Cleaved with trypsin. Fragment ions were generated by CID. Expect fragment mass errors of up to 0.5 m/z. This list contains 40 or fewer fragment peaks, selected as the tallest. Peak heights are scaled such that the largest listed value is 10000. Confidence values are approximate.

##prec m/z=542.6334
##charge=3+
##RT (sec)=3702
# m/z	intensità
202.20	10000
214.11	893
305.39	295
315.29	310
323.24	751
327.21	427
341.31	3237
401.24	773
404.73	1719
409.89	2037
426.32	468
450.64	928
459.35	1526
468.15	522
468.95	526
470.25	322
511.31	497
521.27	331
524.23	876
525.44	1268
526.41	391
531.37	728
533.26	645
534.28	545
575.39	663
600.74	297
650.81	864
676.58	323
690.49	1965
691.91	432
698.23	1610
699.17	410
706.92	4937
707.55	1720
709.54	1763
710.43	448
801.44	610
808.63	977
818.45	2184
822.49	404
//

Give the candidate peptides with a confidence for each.
1. NVIVLGLVQDENGQK (prob. 99%)

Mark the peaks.
m/z 214.11: b2
m/z 315.29: y3-NH3
m/z 327.21: b3
m/z 404.73: b8(2+)
m/z 409.89: y7(2+)
m/z 426.32: b4
m/z 459.35: y8(2+)
m/z 468.95: b9(2+)
m/z 575.39: y5
m/z 650.81: y12(2+)
m/z 676.58: b13(2+)
m/z 690.49: y6
m/z 706.92: y13(2+)
m/z 709.54: b7
m/z 710.43: b7 13C
m/z 801.44: y7-NH3
m/z 808.63: b8
m/z 818.45: y7

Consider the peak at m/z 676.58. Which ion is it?
m/z: 676.58 | Ion: b13(2+) | Description: the first 13 residues (NVIVLGLVQDENG), charge 2+